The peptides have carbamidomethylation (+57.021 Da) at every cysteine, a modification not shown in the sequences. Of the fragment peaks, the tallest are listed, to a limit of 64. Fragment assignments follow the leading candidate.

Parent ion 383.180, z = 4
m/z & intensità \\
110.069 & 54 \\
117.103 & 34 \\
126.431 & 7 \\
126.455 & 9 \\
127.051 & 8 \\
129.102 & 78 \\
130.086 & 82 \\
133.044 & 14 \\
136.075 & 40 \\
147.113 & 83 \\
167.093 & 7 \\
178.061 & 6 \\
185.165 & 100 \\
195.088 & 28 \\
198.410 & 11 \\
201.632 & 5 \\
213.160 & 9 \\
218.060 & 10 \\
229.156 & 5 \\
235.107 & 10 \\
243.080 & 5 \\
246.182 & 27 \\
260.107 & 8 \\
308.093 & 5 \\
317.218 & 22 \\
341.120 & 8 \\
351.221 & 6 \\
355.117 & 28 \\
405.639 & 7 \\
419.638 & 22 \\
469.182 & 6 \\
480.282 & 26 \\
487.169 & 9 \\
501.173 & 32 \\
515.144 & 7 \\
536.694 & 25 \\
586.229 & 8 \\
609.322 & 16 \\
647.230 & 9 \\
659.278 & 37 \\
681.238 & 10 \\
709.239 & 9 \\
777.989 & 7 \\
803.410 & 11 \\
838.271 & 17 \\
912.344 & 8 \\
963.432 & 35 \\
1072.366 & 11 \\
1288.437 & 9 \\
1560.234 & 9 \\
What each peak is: y1 (147.113); y2 (246.182); y3 (317.218); y4 (480.282); y5 (609.322); y7 (803.410); y8 (963.432); y11^2 (659.278); b2 (213.160); y1-H2O (129.102); y1-NH3 (130.086); y2-NH3 (229.156); a2 (185.165); internal GH-CO (167.093); internal GH (195.088); internal CG (218.060); internal YA (235.107); internal VC (260.107); internal CGH (355.117); immonium H (110.069); immonium C(cam) (133.044); immonium Y (136.075)
Peptide: LVCGHCGHEYAVK
Chance of being right: 99%
Lower-ranked matches: none
Molecular formula: C65H100N20O19S2
Monoisotopic mass: 1528.6915 Da
Bonds covered: 8 of 12
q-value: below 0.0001
Observed mass: 1528.691 Da

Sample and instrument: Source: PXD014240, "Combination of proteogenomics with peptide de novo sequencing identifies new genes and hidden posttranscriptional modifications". Organism(s): Sordaria macrospora. Sample conditions: strain: R19027 (wild type); genotype: wild type; genome: PRJNA391581; material: mycelium; time: 7 days; medium: BMM liquid medium; method: trypsin digestion, pH 8. The peptides come from proteins digested with trypsin.